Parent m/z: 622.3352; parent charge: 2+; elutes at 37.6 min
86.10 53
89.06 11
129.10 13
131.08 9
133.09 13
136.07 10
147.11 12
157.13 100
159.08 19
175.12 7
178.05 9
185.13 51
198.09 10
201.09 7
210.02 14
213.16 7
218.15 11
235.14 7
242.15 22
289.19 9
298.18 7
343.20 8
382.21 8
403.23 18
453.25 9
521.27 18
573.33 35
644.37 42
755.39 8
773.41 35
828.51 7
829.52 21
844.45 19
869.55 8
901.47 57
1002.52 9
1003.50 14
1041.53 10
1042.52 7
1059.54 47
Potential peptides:
1. ALGTGAEAGLNAAK, firm
Molecular formula: C52H90N16O19
Theoretical neutral mass: 1242.6568 Da
Mass error: -0.8 ppm
Bonds covered: 11 of 13
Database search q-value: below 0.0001
Taxon: Amycolatopsis mediterranei
Neutral mass: 1242.656 Da
Residues whose order the peaks leave open: A1-L2, G9-L10
Labelled peaks: [(86.10, "Imm-L/I"), (129.10, "y1-H2O"), (131.08, "int(GT-CO)"), (147.11, "y1"), (157.13, "a2"), (159.08, "int(GT)"), (185.13, "b2"), (201.09, "int(AE)"), (218.15, "y2"), (242.15, "b3"), (289.19, "y3"), (343.20, "b4"), (382.21, "b5-H2O"), (403.23, "y4"), (453.25, "b6-H2O"), (521.27, "y12-H2O^2"), (573.33, "y6"), (644.37, "y7"), (773.41, "y8"), (844.45, "y9"), (901.47, "y10"), (1002.52, "y11"), (1041.53, "y12-H2O"), (1042.52, "y12-NH3"), (1059.54, "y12")]

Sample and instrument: Derived from Amycolatopsis mediterranei S699. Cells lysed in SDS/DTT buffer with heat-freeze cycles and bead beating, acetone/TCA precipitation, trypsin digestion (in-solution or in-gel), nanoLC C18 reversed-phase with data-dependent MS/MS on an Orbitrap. Sample details: material: cells. Proteins were digested with trypsin. Instrument of acquisition: Q Exactive.